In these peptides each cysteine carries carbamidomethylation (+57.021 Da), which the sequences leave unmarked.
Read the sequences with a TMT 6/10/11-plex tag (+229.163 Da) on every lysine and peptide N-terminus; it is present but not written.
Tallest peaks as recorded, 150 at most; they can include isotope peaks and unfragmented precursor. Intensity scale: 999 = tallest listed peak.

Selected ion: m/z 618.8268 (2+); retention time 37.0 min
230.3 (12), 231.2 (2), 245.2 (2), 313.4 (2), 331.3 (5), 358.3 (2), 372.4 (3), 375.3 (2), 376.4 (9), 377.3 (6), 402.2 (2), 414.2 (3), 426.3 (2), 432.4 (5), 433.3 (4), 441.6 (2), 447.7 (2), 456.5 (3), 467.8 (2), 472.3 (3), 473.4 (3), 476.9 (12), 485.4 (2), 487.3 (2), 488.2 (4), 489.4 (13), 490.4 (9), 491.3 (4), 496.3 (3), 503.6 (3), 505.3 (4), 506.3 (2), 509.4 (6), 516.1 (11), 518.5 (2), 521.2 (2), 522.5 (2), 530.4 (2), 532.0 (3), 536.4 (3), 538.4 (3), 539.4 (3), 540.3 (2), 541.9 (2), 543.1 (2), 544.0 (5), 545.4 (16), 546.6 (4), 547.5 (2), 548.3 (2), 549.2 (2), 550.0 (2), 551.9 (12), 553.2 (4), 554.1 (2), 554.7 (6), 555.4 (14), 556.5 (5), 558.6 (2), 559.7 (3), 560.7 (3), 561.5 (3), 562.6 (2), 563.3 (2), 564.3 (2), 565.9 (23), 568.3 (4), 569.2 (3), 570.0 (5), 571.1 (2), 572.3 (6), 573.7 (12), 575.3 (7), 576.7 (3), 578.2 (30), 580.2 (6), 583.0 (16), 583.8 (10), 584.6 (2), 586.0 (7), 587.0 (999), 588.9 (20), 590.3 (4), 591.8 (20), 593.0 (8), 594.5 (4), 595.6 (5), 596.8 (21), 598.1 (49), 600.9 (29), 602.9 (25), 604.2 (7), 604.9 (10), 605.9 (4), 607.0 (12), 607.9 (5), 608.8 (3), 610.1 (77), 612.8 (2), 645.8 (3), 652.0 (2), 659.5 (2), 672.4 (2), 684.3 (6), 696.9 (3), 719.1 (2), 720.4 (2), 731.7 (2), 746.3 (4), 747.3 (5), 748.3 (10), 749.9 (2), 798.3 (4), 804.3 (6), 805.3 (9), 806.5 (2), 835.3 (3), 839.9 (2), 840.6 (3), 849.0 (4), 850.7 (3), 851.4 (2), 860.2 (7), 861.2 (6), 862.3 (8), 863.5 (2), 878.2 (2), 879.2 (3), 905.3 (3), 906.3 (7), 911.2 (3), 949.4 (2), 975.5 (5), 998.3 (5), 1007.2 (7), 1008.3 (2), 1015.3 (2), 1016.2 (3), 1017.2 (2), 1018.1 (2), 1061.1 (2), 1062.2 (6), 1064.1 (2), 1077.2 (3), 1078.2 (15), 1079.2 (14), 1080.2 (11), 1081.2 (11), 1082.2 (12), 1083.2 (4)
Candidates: {"M(+15.99)LEENLSR": "60%"}
Neutral mass: 1235.639 Da
Fragment annotation: 610.1 [prec-H2O(2+)]

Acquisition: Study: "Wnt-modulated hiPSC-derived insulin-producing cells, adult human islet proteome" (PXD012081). The sample material stems from Homo sapiens. Cells and islets lysed, FASP digestion, TMT 11-plex labelling, offline basic pH reversed-phase fractionation into 12 fractions; nanoLC (Accucore C18, 2.5 h gradient) on Orbitrap Fusion with multi-notch SPS-MS3 quantification. The sample: run type: fraction series; material: hiPSC-derived pancreatic endocrine cells and adult pancreatic islets (mixed in TMT pool); extract: basic pH reversed-phase peptide fraction. Proteolysis was carried out with trypsin. For these measurements the instrument was Orbitrap Fusion and fragmentation was done by CID. Expect fragment mass errors of up to 0.5 m/z.